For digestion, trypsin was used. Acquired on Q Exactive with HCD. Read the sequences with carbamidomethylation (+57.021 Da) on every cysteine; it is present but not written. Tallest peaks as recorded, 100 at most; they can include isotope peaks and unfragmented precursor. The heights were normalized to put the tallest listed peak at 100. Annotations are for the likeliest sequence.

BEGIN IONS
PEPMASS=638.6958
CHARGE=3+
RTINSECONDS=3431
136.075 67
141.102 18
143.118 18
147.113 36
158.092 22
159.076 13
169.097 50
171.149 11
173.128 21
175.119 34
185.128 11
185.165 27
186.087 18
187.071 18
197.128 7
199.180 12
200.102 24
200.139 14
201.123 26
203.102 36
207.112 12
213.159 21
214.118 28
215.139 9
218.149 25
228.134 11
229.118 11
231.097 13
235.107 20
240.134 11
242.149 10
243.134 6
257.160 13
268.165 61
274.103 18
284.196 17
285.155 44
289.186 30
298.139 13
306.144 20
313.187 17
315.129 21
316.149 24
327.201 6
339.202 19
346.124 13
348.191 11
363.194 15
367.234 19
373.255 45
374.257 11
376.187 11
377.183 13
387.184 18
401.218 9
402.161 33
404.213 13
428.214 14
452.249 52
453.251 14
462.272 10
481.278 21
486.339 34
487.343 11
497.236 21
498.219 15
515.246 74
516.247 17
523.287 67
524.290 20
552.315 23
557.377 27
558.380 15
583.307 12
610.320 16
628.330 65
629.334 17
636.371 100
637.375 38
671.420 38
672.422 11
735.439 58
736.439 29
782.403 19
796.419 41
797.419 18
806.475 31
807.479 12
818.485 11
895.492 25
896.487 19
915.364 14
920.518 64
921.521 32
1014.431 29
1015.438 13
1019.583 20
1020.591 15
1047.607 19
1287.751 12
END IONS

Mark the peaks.
imm Y 136.075, internal PA-CO 141.102, y1 147.113, internal NA-CO 158.092, internal DA-CO 159.076, internal PA 169.097, a2 173.128, internal IA 185.128, internal VI-CO 185.165, internal NA 186.087, internal DA 187.071, internal AQ 200.102, y2-H2O 200.139, b2 201.123, internal AY-CO 207.112, internal VI 213.159, internal VN 214.118, y2 218.149, internal AY 235.107, internal QI 242.149, internal PAV 268.165, internal SDA 274.103, internal AVI 284.196, internal VNA 285.155, y3 289.186, b3-H2O 298.139, internal AYA 306.144, internal AQI 313.187, internal DAQ 315.129, b3 316.149, internal QIP 339.202, internal IAY 348.191, internal PAVV 367.234, internal AYAA 377.183, b4 387.184, internal SDAQ 402.161, internal DAQI 428.214, y4 452.249, y4 M+1 453.251, internal PAVVN 481.278, b5-H2O 497.236, b5-NH3 498.219, b5 515.246, b5 M+1 516.247, y5 523.287, y5 M+1 524.290, internal PAVVNA 552.315, b6-H2O 610.320, b6 628.330, b6 M+1 629.334, y6 636.371, y6 M+1 637.375, y7 735.439, y7 M+1 736.439, b8 796.419, b8 M+1 797.419, y8 806.475, y8 M+1 807.479, b9 895.492, y9 920.518, y9 M+1 921.521, y10 1019.583, y10 M+1 1020.591

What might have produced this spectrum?
LSDAQIPAVVNAVIAYAAK
Match confidence: 0.99

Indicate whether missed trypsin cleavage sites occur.
No, none.

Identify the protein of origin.
Uncharacterized protein (Cthe_3065, A3DJY2, Acetivibrio thermocellus), residues 178 to 196.

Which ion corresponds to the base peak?
m/z 636.371 is assigned as y6, that is, the last 6 residues (IAYAAK), charge 1+.